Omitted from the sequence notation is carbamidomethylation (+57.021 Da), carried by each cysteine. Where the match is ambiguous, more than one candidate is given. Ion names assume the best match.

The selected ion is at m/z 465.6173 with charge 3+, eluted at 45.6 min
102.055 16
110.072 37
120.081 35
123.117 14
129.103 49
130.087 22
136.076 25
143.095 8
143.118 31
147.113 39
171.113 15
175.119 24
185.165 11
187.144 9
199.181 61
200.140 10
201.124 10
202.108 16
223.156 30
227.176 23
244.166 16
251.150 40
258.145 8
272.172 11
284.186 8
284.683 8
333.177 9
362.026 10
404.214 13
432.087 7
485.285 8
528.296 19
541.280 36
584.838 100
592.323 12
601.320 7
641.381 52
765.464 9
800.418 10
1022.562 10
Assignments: 147.113 [y1] | 333.177 [y3] | 404.214 [y4] | 800.418 [y8] | 528.296 [y10(2+)] | 584.838 [y11(2+)] | 641.381 [y12(2+)] | 227.176 [b2] | 129.103 [y1-18] | 130.087 [y1-17] | 258.145 [y2-18] | 199.181 [a2] | 143.118 [AV-28 internal] | 171.113 [AV internal] | 102.055 [immonium E]
Sequence: ILLVRPAVEAGEK
Match probability: 0.99
Alternative assignments: none in contention
Modified residues: none; Precursor error: +0.6 ppm; Intensity explained: 53%; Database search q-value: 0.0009

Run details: The digest was prepared with trypsin. Fragmentation: HCD; instrument: Q Exactive HF-X.